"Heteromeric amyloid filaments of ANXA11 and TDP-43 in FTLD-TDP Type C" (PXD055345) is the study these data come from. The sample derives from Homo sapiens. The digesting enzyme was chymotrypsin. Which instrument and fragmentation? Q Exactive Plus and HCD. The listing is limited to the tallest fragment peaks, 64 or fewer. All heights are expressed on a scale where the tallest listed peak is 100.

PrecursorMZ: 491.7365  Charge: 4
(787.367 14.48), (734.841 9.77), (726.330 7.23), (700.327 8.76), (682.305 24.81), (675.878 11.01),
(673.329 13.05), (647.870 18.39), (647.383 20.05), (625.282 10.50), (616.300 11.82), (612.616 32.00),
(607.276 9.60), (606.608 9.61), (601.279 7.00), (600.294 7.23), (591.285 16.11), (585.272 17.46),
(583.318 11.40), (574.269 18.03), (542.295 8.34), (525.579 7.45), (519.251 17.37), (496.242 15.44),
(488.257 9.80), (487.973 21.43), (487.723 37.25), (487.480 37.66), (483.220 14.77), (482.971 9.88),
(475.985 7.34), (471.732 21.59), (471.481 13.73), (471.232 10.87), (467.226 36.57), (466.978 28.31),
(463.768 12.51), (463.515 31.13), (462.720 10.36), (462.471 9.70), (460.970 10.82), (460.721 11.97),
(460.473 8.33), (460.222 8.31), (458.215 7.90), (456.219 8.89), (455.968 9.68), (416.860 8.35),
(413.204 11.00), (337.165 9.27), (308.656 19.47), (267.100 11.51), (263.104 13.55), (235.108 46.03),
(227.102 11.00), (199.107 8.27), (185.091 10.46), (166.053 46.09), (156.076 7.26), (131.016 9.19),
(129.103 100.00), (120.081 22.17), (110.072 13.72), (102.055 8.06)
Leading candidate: KDFSSSKRMNTGEKTTM[Oxidation]
Estimated confidence: 0.99
Alternative assignments: none
Modifications: oxidation on M17
Elemental formula: C79H134N24O30S2
Theoretical neutral mass: 1962.9139 Da
Precursor mass error: +1.5 ppm
Share of listed intensity explained: 33%
Source protein: Syntaxin-binding protein 1 (STXBP1, P61764)
Protein's organism: Homo sapiens
Precursor neutral mass: 1962.917 Da
Order taken from the database: S6-N10, K14-T15
Labelled peaks: 102.055 immonium E, 120.081 immonium F, 166.053 y1+, 227.102 b2-NH3+, 267.100 y2+, 460.222 b4-H2O+, 467.226 y12+++, 487.480 precursor-NH3++++, 496.242 y4+, 574.269 y15+++, 591.285 b10++, 600.294 b16+++, 607.276 y5-H2O+, 612.616 y16+++, 625.282 y5+, 682.305 y6+, 700.327 y12++, 726.330 b13-NH3++, 734.841 b13++, 787.367 y14++